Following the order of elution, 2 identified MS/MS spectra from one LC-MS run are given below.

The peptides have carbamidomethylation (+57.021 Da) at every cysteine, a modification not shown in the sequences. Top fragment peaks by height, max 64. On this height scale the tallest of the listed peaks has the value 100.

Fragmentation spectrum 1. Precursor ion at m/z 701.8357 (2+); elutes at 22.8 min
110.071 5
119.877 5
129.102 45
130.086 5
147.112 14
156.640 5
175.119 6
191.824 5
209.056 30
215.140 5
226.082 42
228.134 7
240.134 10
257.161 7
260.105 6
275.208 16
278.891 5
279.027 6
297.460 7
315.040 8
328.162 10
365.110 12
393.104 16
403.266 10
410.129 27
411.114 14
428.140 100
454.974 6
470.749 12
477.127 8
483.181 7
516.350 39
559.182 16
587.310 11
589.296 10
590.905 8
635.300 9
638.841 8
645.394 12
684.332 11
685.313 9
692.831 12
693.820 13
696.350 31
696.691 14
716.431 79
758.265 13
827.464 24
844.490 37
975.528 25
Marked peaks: 129.102 = y1-H2O, 130.086 = y1-NH3, 147.112 = y1, 209.056 = b2-NH3, 226.082 = b2, 257.161 = int(QK), 260.105 = int(MQ), 275.208 = y2, 403.266 = y3, 410.129 = b4-H2O, 411.114 = b4-NH3, 428.140 = b4, 516.350 = y4, 559.182 = b5, 589.296 = y10 2+, 645.394 = y5, 692.831 = parent-H2O 2+, 716.431 = y6, 827.464 = y7-NH3, 844.490 = y7, 975.528 = y8
Rank 1: (pyro)-QNSDMQAELQKK
How sure: 99%
Monoisotopic mass: 1401.6558 Da
Precursor error: +0.7 ppm
From protein: Calcium-binding and coiled-coil domain-containing protein 2 (CALCOCO2, Q13137)
Location: 169-180

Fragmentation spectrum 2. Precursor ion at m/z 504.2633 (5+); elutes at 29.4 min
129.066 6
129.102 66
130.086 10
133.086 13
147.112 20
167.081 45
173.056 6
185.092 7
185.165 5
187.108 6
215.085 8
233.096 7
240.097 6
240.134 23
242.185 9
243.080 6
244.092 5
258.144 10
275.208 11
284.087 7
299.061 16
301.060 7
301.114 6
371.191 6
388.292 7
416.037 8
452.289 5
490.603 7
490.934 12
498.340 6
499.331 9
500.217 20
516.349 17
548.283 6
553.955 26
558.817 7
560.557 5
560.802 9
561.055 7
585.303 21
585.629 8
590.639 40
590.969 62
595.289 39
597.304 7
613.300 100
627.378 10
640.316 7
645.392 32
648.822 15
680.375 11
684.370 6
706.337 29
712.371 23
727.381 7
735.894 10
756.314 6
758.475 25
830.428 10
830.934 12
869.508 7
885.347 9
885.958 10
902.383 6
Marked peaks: 129.102 = y1-H2O, 130.086 = y1-NH3, 147.112 = y1, 233.096 = a2, 243.080 = b2-H2O, 275.208 = y2, 301.114 = int(QGD), 371.191 = int(EQL), 388.292 = y3, 498.340 = y4-H2O, 500.217 = b4-H2O, 516.349 = y4, 553.955 = y14 3+, 558.817 = y9 2+, 613.300 = b5-H2O, 627.378 = y5-H2O, 645.392 = y5, 680.375 = y11 2+, 712.371 = b6-H2O, 735.894 = y12-NH3 2+, 758.475 = y6, 830.428 = y14 2+, 830.934 = y14 2+ 13C, 869.508 = y7-NH3
Rank 1: EMEKLVQGDQDKTEQLEQLKK
How sure: 90%
Monoisotopic mass: 2516.2792 Da
Precursor error: +0.4 ppm
From protein: Calcium-binding and coiled-coil domain-containing protein 2 (CALCOCO2, Q13137)
Location: 243-263

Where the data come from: Biological source: Homo sapiens. Enzyme used for proteolysis: trypsin. Fragmentation: HCD.